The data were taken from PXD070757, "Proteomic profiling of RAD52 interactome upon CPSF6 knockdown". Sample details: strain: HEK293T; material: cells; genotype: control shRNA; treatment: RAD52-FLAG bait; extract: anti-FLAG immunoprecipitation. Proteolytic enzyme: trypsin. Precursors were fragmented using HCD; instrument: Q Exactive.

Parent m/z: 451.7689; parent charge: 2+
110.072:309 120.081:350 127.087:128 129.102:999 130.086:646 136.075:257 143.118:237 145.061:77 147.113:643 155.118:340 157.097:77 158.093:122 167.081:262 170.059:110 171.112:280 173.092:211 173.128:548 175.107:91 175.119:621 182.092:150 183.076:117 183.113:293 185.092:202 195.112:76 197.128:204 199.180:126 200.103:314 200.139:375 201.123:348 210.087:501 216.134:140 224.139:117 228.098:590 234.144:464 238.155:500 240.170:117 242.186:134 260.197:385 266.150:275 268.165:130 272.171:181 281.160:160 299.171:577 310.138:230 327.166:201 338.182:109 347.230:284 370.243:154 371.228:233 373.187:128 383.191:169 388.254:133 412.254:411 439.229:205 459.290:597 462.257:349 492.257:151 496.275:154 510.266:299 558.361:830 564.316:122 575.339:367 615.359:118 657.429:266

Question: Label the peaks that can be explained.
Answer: y1-H2O (129.102), y1-NH3 (130.086), b1 (145.061), y1 (147.113), b2-H2O (228.098), y2-H2O (242.186), y2 (260.197), VAQ internal (299.171), b3-H2O (327.166), y3-H2O (370.243), y3-NH3 (371.228), y3 (388.254), VAQL internal (412.254), y4 (459.290), y5 (558.361), y6 (657.429)

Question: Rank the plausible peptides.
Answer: [Carbamyl]-TTVVAQLK
Posterior probability: 0.90
Also possible: nothing close

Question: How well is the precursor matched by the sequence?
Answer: Theoretical m/z 451.7689; mass error 0.0 ppm.

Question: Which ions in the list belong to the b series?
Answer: b1.

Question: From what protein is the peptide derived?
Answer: Eukaryotic translation initiation factor 3 subunit E (EIF3E, P60228), residues 75 to 82.